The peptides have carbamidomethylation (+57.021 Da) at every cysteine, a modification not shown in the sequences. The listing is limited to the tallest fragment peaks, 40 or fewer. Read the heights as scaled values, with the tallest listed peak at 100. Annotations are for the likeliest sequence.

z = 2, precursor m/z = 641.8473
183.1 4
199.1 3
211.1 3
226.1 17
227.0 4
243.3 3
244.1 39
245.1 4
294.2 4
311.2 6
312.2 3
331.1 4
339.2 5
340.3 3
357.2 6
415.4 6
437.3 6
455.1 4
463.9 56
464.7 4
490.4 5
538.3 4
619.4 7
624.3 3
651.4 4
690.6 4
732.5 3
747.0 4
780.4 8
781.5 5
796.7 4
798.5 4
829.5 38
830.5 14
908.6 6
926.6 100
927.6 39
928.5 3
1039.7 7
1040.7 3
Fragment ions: 490.4 is y4, 619.4 is y5 +E, 732.5 is y6 +I, 829.5 is y7 +P, 415.4 is y7++, 926.6 is y8 +P, 463.9 is y8++, 1039.7 is y9 +L, 244.1 is b2 +EN, 357.2 is b3 +L, 908.6 is y8-H2O, 226.1 is b2-H2O, 339.2 is b3-H2O, 437.3 is b4-NH3, 830.5 is y7 M+1, 927.6 is y8 M+1, 1040.7 is y9 M+1
Candidate peptides: {"ENLPPIETLEK": "99%"}
Elemental formula: C57H95N13O20 | Bond coverage: 6 of 10 | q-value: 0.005 | Observed mass: 1281.680 Da | Order not fixed by the main ion series: E1-N2, T8-K11

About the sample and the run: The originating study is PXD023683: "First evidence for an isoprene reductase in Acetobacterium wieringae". Recorded for this sample: organism: enrichment culture (Acetobacterium wieringae and Comamonas sp.); material: cells; medium: H2/bicarbonate minimal medium; treatment: isoprene; time: 10 days. Digest: trypsin. Instrument and fragmentation method: Orbitrap Fusion Lumos, HCD. MS2 resolution: low (0.5 m/z tolerance).